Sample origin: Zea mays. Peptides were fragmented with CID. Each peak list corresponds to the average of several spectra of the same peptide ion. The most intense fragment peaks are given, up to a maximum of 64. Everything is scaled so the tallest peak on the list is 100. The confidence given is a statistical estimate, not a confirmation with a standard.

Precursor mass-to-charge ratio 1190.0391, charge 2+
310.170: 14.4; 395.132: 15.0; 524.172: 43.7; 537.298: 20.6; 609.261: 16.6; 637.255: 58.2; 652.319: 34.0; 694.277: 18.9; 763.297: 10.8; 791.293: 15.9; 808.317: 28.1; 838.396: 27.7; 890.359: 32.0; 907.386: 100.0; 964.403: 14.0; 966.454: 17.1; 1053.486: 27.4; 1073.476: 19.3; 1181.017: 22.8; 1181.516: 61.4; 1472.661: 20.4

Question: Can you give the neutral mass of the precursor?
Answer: In daltons, 2378.064, from (m/z − 1.00728) × 2.

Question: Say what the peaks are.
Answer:
- 310.170: y2
- 537.298: y4
- 652.319: y5
- 838.396: y6
- 966.454: y7
- 1053.486: y8
- 1472.661: y12
- 395.132: b3
- 524.172: b4
- 637.255: b5
- 694.277: b6
- 808.317: b7
- 907.386: b8
- 964.403: b9
- 791.293: b7-NH3
- 890.359: b8-NH3
- 609.261: a5
- 1181.017: prec-H2O^2
- 1181.516: prec-H2O^2+i

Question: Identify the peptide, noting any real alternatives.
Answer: AYC(cam)EIGNVGSFQSQWDNLYK [99%]

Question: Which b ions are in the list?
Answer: b3, b4, b5, b6, b7, b8 and b9.

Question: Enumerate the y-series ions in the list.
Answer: y2, y4, y5, y6, y7, y8 and y12.

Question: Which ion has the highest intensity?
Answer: The ion b8 accounts for m/z 907.386: the first 8 residues (AYCEIGNV), charge 1+.